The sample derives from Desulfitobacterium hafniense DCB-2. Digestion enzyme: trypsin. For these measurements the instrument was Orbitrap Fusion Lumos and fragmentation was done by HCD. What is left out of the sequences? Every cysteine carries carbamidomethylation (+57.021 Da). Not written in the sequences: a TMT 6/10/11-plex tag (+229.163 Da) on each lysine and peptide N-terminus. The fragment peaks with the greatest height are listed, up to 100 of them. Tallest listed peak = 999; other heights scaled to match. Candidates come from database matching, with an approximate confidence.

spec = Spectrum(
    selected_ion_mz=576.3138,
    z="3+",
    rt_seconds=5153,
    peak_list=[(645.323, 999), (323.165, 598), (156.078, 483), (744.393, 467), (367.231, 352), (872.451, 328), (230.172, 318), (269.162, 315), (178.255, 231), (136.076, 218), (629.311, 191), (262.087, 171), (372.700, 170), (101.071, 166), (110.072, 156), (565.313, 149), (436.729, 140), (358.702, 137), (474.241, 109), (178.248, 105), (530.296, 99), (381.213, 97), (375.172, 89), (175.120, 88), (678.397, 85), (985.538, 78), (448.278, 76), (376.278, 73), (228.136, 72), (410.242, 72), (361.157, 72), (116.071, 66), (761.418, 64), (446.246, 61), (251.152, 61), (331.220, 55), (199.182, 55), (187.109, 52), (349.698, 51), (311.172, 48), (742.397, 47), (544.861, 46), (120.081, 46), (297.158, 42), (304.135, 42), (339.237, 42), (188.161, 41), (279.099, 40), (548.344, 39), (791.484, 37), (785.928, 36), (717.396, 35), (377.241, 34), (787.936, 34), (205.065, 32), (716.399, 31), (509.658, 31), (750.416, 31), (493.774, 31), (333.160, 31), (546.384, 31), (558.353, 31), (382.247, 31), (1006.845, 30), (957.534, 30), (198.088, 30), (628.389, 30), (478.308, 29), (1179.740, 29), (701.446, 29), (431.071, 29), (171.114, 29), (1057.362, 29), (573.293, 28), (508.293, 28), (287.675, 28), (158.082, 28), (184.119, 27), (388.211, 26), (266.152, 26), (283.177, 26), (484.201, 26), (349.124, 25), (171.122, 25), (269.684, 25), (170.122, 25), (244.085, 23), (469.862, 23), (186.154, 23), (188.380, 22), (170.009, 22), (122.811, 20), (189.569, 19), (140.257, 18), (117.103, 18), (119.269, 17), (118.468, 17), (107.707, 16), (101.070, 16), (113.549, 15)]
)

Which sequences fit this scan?
HYDVQLIGGM(+15.99)VLH
Confidence: 99%
Could also be: none

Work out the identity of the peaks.
101.071 = imm Q, 110.072 = imm H, 136.076 = imm Y, 156.078 = y1, 171.114 = internal IG, 184.119 = b1^2, 205.065 = internal GM(+15.99), 228.136 = internal VQ, 230.172 = intact tag, 251.152 = y2-H2O, 262.087 = internal GGM(+15.99), 269.162 = y2, 279.099 = internal YD, 304.135 = internal GM(+15.99)V, 323.165 = b3^2, 339.237 = a1, 361.157 = internal GGM(+15.99)V, 367.231 = b1, 372.700 = b4^2, 375.172 = internal IGGM(+15.99), 436.729 = b5^2, 508.293 = y5-CH4SO, 530.296 = b2, 565.313 = y6-CH4SO, 629.311 = y6, 645.323 = b3, 678.397 = y7-CH4SO, 716.399 = a4, 742.397 = y7, 744.393 = b4, 791.484 = y8-CH4SO, 872.451 = b5, 985.538 = b6

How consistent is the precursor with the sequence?
Theoretical m/z = 576.3098, thus error = +7.0 ppm.

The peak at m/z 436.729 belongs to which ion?
The ion at m/z 436.729 is b5^2, corresponding to the first 5 residues (HYDVQ), charge 2+.

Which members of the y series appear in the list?
y1, y2, y6 and y7.

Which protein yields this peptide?
Protein translocase subunit SecA (secA, Q24MT3), residues 80 to 92.